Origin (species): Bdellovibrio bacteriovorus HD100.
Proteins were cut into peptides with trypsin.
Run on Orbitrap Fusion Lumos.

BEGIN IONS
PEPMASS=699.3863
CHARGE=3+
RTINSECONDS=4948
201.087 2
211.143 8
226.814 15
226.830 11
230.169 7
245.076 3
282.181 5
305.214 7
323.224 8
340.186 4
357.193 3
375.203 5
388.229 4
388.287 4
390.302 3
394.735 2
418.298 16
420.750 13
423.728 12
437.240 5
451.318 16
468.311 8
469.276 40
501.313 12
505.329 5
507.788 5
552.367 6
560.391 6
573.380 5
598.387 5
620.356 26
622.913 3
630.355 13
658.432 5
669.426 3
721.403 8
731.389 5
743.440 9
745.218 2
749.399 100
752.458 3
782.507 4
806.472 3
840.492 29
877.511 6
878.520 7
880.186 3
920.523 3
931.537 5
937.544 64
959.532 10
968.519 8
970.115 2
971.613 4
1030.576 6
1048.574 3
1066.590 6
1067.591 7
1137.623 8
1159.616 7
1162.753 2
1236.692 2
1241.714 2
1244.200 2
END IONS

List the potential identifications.
[TMTpro]-LSDEPLAEPPLELAAAR, strong, 90%

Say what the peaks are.
201.087 -> internal AE | 211.143 -> internal PL | 245.076 -> internal DE | 282.181 -> internal PLA | 305.214 -> whole tag | 340.186 -> internal EPL | 388.229 -> y4 | 390.302 -> a1 | 418.298 -> b1 | 420.750 -> y8^2 | 437.240 -> internal EPPL | 469.276 -> y9^2 | 501.313 -> y5 | 505.329 -> b2 | 620.356 -> b3 | 630.355 -> y6 | 721.403 -> a4 | 731.389 -> b4-18 | 743.440 -> y7 | 749.399 -> b4 | 840.492 -> y8 | 920.523 -> y9-17 | 931.537 -> a6 | 937.544 -> y9 | 959.532 -> b6 | 1030.576 -> b7 | 1048.574 -> y10-18 | 1066.590 -> y10 | 1067.591 -> y10+i | 1137.623 -> y11 | 1159.616 -> b8